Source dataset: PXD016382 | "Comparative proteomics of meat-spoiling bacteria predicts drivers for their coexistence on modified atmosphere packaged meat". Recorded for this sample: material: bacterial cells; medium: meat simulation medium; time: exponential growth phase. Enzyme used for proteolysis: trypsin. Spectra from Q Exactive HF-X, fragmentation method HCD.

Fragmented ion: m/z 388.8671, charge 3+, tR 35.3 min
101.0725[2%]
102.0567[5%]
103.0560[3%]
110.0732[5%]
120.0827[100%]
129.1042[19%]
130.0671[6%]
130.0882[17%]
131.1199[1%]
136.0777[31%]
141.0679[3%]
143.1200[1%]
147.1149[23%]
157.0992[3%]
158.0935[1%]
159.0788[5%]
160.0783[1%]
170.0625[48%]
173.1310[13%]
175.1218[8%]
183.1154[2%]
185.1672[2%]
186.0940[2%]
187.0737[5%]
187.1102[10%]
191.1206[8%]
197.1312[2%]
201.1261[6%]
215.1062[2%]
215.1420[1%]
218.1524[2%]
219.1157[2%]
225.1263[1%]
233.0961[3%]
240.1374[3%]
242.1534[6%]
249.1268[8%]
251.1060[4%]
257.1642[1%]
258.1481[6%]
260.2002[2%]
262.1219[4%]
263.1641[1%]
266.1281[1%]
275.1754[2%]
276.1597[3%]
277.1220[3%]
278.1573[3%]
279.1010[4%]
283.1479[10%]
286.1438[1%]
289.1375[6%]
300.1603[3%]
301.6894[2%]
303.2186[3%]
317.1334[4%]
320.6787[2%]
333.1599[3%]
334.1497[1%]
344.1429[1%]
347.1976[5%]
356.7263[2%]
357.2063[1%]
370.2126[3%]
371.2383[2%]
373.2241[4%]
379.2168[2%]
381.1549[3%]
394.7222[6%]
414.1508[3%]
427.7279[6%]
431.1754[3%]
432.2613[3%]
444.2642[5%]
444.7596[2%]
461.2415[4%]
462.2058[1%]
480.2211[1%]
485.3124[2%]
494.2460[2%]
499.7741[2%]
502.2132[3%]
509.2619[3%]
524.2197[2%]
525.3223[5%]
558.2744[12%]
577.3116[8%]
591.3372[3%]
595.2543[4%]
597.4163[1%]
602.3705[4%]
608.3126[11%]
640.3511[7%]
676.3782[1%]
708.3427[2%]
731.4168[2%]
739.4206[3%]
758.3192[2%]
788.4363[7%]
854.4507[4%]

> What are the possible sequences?
* FYDVDHGAIK [secure]

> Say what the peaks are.
110.0732 (imm(H)); 120.0827 (imm(F)); 129.1042 (y1-H2O); 130.0882 (y1-NH3); 136.0777 (imm(Y)); 147.1149 (y1); 242.1534 (int. GAI); 260.2002 (y2); 263.1641 (y5²⁺); 266.1281 (int. HGA); 283.1479 (a2); 320.6787 (y6²⁺); 370.2126 (y7²⁺); 371.2383 (y4-NH3); 379.2168 (int. HGAI); 381.1549 (int. DHGA); 427.7279 (y8²⁺); 509.2619 (y9²⁺); 525.3223 (y5); 640.3511 (y6); 739.4206 (y7); 854.4507 (y8)

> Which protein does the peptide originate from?
ABC transporter ATP-binding protein/permease (MX635_04780, A0AAW8R7M5, Carnobacterium divergens), residues 400 to 409 (not unique: other genes encoding it, 1).

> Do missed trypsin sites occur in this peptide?
None.